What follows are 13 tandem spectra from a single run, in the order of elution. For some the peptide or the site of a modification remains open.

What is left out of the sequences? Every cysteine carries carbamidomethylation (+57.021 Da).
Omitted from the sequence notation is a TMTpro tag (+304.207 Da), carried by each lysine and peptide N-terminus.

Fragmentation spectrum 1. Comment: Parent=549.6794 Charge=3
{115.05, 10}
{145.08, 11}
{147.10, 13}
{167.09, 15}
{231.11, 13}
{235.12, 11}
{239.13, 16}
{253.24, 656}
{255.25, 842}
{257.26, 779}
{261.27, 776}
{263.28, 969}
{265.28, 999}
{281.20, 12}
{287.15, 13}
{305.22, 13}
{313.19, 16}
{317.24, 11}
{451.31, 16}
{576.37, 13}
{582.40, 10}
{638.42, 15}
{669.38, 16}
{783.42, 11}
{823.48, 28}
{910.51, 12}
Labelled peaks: {"y1": 451.31, "y5": 823.48, "y6": 910.51, "whole tag": 305.22}
Peptide call: KSPSSTK (good, 90%)

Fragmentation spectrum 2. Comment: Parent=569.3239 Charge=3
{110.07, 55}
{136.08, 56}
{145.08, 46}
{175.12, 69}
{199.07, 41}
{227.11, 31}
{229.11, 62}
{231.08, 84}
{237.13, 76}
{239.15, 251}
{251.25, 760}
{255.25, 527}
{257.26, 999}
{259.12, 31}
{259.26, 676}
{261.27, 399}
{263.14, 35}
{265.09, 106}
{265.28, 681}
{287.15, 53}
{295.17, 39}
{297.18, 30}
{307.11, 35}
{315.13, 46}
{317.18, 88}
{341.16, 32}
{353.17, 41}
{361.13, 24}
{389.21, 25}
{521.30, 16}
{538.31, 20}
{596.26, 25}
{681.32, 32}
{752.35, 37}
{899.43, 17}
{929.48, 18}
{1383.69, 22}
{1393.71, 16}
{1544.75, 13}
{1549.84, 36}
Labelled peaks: {"y1": 175.12, "b3": 681.32, "b4": 752.35, "b5": 899.43}
Peptide call: CESAFLSKR (good, 90%)

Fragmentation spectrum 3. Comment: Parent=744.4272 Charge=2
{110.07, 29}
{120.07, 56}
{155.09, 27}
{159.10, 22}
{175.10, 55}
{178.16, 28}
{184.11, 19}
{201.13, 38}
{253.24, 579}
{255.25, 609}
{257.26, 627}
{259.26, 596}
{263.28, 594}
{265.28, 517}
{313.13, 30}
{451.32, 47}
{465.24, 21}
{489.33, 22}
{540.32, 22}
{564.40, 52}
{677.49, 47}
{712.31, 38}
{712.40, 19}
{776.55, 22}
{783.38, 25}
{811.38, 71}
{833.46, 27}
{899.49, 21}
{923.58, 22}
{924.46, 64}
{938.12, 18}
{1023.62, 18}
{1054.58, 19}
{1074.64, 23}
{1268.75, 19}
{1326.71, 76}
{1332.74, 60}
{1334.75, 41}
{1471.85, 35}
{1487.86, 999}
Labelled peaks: {"y1": 451.32, "y2": 564.40, "y3": 677.49, "y4": 776.55, "y6": 1023.62, "b1": 465.24, "b3": 712.31, "b4": 811.38, "b5": 924.46, "precursor": 1487.86}
Peptide call: CCSVILK (good, 90%)

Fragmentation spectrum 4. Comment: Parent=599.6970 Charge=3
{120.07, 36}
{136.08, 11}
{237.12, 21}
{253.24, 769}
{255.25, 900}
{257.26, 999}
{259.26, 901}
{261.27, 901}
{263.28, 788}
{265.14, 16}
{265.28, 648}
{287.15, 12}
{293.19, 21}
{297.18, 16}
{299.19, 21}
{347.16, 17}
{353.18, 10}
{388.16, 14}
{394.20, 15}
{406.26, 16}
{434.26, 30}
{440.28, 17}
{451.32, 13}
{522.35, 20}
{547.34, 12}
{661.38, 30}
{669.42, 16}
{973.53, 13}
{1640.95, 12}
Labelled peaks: {"y1": 451.32, "y2": 522.35, "y3": 669.42, "b1": 406.26}
Peptide call: TLPVDQAVFAK (good, 90%)
Source protein: Receptor-type tyrosine-protein phosphatase delta (I79_009530, G3HG11) | Taxon: Cricetulus griseus

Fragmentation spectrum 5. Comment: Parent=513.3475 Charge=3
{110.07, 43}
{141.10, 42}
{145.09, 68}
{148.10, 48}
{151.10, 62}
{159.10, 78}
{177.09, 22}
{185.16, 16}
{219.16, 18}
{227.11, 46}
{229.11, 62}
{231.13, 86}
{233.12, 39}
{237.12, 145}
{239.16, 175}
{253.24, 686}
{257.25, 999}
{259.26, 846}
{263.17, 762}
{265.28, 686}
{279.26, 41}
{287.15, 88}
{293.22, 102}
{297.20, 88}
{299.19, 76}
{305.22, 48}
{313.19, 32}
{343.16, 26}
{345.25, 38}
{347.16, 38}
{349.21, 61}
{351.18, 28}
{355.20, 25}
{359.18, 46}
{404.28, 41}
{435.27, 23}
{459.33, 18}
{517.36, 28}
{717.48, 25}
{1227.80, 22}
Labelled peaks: {"b1": 404.28, "b2": 517.36, "b4": 717.48}
Peptide call: VLLSTLKR (good, 90%)

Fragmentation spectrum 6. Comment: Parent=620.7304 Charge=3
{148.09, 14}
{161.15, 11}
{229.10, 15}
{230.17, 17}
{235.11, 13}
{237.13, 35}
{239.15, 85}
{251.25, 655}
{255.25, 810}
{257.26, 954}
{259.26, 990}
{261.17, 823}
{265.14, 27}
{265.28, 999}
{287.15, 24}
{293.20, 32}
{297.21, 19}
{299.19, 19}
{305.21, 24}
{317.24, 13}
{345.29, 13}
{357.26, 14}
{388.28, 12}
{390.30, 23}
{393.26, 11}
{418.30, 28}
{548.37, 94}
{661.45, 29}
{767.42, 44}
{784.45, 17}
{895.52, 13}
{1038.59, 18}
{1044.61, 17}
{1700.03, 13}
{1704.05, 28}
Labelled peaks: {"y2": 548.37, "y3": 661.45, "b1": 418.30, "b4": 767.42, "a1": 390.30, "whole tag": 305.21}
Peptide call: LFSDKLPK (good, 90%)

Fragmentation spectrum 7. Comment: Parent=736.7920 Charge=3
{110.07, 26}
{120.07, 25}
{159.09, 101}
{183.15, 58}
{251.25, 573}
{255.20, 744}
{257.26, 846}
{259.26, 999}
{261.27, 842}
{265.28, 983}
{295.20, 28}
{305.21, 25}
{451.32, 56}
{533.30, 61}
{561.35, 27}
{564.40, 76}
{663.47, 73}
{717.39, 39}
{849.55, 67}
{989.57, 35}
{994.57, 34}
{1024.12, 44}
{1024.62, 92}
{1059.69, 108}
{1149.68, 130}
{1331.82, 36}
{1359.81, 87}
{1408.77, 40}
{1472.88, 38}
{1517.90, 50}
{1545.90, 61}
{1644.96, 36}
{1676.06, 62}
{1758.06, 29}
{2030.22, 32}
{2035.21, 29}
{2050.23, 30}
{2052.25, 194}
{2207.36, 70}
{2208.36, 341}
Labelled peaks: {"y1": 451.32, "y2": 564.40, "y3": 663.47, "y4": 849.55, "y6": 1059.69, "y9": 1676.06, "b2": 533.30, "b4": 717.39, "b5": 1149.68, "b7": 1359.81, "b8": 1545.90, "b9": 1644.96, "b10": 1758.06, "a7": 1331.82, "a8": 1517.90, "precursor": 2208.36, "imm W": 159.09, "whole tag": 305.21}
Peptide call: NNPSKPLWVIK (good, 90%)

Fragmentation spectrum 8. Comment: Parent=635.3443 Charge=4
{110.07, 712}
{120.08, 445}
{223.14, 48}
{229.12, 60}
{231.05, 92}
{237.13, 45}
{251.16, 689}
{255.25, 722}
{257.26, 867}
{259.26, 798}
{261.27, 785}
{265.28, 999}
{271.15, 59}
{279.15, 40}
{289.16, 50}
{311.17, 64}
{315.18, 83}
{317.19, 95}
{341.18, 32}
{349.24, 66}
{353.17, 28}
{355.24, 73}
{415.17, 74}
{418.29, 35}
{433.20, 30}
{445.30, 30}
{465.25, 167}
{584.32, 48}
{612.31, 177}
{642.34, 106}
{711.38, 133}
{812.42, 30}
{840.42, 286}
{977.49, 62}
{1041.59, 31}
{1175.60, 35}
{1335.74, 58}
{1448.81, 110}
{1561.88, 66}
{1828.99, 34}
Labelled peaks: {"y5": 642.34, "y8": 1335.74, "y9": 1448.81, "y10": 1561.88, "b1": 465.25, "b2": 612.31, "b3": 711.38, "b4": 840.42, "b5": 977.49, "y3-NH3": 415.17, "a2": 584.32, "a4": 812.42, "imm H": 110.07, "imm F": 120.08}
Peptide call: CFVEHILCTKPLPCR (firm, 99%)

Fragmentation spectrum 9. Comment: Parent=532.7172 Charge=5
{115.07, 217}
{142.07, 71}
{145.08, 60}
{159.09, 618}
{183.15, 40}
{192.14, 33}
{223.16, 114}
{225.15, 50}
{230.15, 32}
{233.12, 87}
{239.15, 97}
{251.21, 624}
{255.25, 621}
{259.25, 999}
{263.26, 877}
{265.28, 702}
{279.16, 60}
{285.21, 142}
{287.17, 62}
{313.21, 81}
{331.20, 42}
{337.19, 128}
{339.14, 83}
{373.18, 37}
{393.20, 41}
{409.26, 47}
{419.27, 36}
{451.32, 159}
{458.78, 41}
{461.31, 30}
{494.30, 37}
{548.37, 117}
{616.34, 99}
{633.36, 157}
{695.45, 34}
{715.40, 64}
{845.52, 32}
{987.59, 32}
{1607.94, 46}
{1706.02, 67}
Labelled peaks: {"y1": 451.32, "y2": 548.37, "b1": 461.31, "b3": 633.36, "b5": 845.52, "b6^2+": 458.78, "b7": 987.59, "b7^2+": 494.30, "b3-NH3": 616.34, "b4-NH3": 715.40, "imm W": 159.09}
Peptide call: RGDVLAAWSGIRPLVTDPK (good, 90%)
Source protein: Glycerol-3-phosphate dehydrogenase (Gpd2, G3HT22) | Taxon: Cricetulus griseus

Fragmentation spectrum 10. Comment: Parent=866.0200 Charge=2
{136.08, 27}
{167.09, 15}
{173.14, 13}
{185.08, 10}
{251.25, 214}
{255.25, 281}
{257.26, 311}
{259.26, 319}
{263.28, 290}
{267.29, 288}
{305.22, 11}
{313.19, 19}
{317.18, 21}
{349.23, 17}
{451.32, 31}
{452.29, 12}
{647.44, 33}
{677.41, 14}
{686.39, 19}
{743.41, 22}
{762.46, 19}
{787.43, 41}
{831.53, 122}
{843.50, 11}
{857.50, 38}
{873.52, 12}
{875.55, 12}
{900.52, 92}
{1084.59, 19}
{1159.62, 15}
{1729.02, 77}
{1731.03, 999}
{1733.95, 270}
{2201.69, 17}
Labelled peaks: {"y1": 451.32, "y3": 647.44, "y5": 831.53, "b1": 452.29, "b3": 686.39, "b4": 787.43, "b5": 900.52, "b7": 1084.59, "precursor-NH3^2+": 857.50, "precursor": 1731.03}
Peptide call: FSFTLPSPVK (good, 90%)

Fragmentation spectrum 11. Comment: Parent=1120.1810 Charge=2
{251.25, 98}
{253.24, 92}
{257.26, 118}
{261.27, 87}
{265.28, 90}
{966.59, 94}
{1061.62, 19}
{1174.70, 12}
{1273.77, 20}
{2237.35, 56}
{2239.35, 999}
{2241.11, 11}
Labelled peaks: {"y6": 966.59, "b8": 1061.62, "b9": 1174.70, "b10": 1273.77, "precursor": 2239.35}
Peptide call: AISESGVILVPGLFTK (tentative, 60%) or anything else (tentative, 40%)

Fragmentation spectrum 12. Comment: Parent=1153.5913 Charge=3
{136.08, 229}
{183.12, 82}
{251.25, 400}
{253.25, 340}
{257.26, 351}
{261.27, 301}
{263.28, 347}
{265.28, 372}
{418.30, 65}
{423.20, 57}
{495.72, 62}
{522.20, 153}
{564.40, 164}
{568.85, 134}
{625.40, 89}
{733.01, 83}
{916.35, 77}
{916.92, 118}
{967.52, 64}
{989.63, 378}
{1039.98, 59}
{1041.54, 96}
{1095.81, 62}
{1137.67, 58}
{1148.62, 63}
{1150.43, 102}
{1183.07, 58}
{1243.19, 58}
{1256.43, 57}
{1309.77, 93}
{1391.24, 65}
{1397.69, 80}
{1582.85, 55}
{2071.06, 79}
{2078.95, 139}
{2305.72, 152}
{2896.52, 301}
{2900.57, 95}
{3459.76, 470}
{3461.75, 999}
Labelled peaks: {"y2": 564.40, "y7": 989.63, "y8^2+": 568.85, "y9^2+": 625.40, "b1": 418.30, "b10": 1397.69, "b15": 2078.95, "imm Y": 136.08}
Peptide call: IEQLCSGAAYCQFMDMLFPGSIALK (good, 90%)

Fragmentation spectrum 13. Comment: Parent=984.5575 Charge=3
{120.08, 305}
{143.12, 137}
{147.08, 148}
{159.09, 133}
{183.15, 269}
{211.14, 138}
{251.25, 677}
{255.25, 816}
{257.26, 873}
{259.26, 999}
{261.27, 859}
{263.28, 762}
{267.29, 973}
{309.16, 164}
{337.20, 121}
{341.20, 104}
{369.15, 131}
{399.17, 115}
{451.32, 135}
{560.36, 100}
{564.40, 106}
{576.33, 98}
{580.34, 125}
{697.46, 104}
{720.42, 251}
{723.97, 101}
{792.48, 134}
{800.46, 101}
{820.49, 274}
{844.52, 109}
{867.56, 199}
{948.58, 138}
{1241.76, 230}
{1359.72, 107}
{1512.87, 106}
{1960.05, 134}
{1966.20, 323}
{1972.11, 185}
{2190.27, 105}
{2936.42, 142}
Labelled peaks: {"y1": 451.32, "y3": 697.46, "y5": 867.56, "y8": 1241.76, "b5": 820.49, "imm F": 120.08}
Peptide call: FSAPLPLELYTSSNFIGLFVK (good, 90%)

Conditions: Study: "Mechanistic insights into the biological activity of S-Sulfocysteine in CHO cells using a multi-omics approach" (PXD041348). The specimen is from Cricetulus griseus. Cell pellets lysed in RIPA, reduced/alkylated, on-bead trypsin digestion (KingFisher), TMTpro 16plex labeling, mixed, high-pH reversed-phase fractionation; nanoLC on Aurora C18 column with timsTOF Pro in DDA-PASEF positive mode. Experimental condition: run type: fraction series; strain: CHO-K1 GS; material: cells; extract: tryptic peptides, high pH reversed-phase fraction; fraction: fraction 4. Proteins were proteolysed with trypsin. Instrument for these spectra: timsTOF Pro.